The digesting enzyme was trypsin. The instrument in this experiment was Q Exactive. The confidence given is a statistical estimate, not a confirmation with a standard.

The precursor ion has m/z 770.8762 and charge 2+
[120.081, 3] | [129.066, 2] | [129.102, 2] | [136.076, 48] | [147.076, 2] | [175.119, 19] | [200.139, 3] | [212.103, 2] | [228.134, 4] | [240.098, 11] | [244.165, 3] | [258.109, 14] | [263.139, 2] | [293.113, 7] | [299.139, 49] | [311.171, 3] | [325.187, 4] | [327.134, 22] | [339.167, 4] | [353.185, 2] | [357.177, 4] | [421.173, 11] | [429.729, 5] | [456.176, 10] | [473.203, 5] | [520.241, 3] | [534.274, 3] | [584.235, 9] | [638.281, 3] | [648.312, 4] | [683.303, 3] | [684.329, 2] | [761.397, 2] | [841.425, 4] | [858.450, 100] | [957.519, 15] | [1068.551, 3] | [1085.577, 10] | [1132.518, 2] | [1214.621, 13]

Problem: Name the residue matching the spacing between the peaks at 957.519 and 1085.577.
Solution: The step is 128.058; glutamine (Q) has residue mass 128.059 and matches it.

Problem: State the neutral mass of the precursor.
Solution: The calculation (m/z − 1.00728) × 2 returns 1539.738 Da.

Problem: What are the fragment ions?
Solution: {"175.119": "y1", "534.274": "y4", "648.312": "y5", "761.397": "y6", "858.450": "y7", "429.729": "y7++", "957.519": "y8", "1085.577": "y9", "1214.621": "y10", "327.134": "b2", "456.176": "b3", "584.235": "b4", "683.303": "b5", "841.425": "y7-NH3", "1068.551": "y9-NH3", "299.139": "a2", "200.139": "internal QV-CO", "228.134": "internal QV", "240.098": "internal EQ-H2O", "258.109": "internal EQ", "293.113": "internal YE", "325.187": "internal QVP", "339.167": "internal EQV-H2O", "357.177": "internal EQV", "421.173": "internal YEQ", "520.241": "internal YEQV", "136.076": "immonium Y"}

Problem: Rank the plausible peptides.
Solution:
1. YYEQVPLNLMDR [0.99]

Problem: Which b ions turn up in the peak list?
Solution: b2, b3, b4 and b5.

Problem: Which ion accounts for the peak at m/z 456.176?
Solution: The peak at m/z 456.176 belongs to b3, i.e. the first 3 residues (YYE), charge 1+.

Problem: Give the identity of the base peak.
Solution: The peak at m/z 858.450 is y7: the last 7 residues (PLNLMDR), charge 1+.